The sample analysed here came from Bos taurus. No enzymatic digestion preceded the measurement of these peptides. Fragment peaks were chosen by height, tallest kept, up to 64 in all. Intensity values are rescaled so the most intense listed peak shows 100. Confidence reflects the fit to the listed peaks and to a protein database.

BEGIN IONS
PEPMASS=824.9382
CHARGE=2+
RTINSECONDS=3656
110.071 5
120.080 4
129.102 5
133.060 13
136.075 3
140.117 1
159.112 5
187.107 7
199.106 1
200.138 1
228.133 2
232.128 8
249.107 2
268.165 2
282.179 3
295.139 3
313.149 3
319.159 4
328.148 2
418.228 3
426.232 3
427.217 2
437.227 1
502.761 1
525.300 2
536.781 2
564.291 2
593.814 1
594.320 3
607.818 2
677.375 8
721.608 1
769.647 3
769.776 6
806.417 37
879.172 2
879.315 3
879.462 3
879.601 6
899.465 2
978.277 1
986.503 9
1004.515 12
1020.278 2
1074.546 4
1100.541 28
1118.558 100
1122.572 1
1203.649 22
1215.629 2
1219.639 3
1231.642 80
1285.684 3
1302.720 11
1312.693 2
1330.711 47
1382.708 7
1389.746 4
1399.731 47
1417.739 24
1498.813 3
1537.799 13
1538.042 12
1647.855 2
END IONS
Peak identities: 133.060 is y_1+ +N | 232.128 is y_2+ +V | 319.159 is y_3+ +S | 418.228 is y_4+ +V | 564.291 is b_4+ | 677.375 is b_5+ +I | 806.417 is b_6+ +E | 1004.515 is b_8+ +PT | 502.761 is b_8++ | 1118.558 is b_9+ +N | 1231.642 is b_10+ +I | 1330.711 is b_11+ +V | 1417.739 is b_12+ +S | 986.503 is b_8-H2O+ | 1100.541 is b_9-H2O+ | 1312.693 is b_11-H2O+ | 1399.731 is b_12-H2O+ | 1203.649 is a_10+ | 1302.720 is a_11+ | 1389.746 is a_12+ | 159.112 is int(VS-CO) | 187.107 is int(VS) | 199.106 is int(PT) | 200.138 is int(NI-CO) | 228.133 is int(NI) | 295.139 is int(PTN-H2O) | 313.149 is int(PTN) | 328.148 is int(EPT) | 426.232 is int(PTNI) | 525.300 is int(PTNIV) | 120.080 is imm F | 136.075 is imm Y
Peptide matches:
1. RPFYIEPTNIVSVN | very high, 99%
Modifications: none; Calculated mass: 1647.8621 Da; Error: -0.1 ppm; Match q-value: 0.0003; Species: Bos taurus; Residues whose order the peaks leave open: R1-Y4, P7-T8